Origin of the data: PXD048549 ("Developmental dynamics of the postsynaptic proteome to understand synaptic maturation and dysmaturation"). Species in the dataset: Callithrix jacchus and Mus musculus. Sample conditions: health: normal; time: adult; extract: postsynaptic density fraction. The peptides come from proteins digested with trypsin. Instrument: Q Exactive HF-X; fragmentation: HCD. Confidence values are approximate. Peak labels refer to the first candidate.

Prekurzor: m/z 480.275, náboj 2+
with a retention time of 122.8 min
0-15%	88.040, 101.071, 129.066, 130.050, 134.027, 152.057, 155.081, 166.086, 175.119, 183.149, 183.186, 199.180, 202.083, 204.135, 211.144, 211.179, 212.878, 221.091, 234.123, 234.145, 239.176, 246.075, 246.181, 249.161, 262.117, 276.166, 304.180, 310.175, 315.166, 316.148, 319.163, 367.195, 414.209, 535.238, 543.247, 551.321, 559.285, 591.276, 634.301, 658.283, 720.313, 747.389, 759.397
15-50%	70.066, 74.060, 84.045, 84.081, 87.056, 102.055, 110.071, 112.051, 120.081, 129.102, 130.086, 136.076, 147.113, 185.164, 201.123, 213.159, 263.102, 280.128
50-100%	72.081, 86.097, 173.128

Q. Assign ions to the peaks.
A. 72.081: immonium V, 84.045: immonium E-H2O, 84.081: immonium K-NH3, 86.097: immonium L/I, 88.040: immonium D, 102.055: immonium E, 129.102: y1-H2O, 130.086: y1-NH3, 147.113: y1, 185.164: a2, 204.135: y2, 213.159: b2, 316.148: int VSE, 319.163: y3, 535.238: y5, 634.301: y6, 747.389: y7

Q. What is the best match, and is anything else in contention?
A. VLLVSEDGK, probability 99%

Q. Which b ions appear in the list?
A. b2.

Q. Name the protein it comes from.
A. N-acetyl-D-glucosamine kinase (NAGK, F7G3B6, Callithrix jacchus), residues 61 to 69.

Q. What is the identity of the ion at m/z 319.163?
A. It is y3 at m/z 319.163: the last 3 residues (DGK), charge 1+.

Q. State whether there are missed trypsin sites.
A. Missed sites: 0.